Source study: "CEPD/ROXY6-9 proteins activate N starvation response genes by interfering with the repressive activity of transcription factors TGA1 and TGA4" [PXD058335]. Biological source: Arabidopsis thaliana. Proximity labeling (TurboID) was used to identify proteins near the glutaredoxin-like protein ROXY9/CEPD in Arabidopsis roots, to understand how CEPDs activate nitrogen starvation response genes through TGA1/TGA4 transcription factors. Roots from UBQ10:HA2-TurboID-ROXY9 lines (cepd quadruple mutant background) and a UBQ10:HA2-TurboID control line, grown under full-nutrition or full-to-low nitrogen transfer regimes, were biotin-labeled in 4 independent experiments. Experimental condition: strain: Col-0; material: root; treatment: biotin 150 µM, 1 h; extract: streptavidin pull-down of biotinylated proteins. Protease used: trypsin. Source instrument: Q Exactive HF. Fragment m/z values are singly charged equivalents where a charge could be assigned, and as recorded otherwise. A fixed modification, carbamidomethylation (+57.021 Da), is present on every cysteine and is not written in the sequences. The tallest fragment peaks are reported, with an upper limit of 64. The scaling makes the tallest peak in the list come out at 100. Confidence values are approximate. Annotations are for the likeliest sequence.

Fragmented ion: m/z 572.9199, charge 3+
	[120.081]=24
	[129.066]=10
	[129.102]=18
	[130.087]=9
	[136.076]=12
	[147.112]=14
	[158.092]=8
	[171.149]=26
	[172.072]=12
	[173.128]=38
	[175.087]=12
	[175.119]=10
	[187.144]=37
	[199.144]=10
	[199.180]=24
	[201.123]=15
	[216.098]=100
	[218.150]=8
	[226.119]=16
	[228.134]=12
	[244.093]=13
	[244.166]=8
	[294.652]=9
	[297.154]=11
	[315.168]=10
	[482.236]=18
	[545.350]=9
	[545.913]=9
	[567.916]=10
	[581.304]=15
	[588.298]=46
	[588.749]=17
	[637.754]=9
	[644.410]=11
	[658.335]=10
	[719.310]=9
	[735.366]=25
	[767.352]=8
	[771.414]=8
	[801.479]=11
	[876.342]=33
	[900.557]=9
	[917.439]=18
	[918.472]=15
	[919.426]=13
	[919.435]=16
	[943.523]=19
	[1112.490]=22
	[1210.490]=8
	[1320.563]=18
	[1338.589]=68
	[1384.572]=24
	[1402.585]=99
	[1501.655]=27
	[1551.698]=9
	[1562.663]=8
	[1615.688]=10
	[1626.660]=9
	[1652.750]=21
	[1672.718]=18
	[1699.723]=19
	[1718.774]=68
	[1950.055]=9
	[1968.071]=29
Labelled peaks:
147.112  y1 +K
218.150  y2 +A
588.749  y10 2+
1402.585  y12 +PE
1501.655  y13 +V
1615.688  y14 +N
216.098  b2 +TN
315.168  b3 +V
876.342  b8
129.102  y1-H2O
130.087  y1-NH3
201.123  y2-NH3
1112.490  y10-CH4SO
1338.589  y12-CH4SO
1384.572  y12-H2O
1551.698  y14-CH4SO
297.154  b3-H2O
120.081  imm. F
Sequence: TNVPEPAELSEFM(+15.99)AK, carrying a calcium ion in place of two protons (+37.947 Da) at an undetermined site (fairly confident)
Precursor neutral mass: 1715.738 Da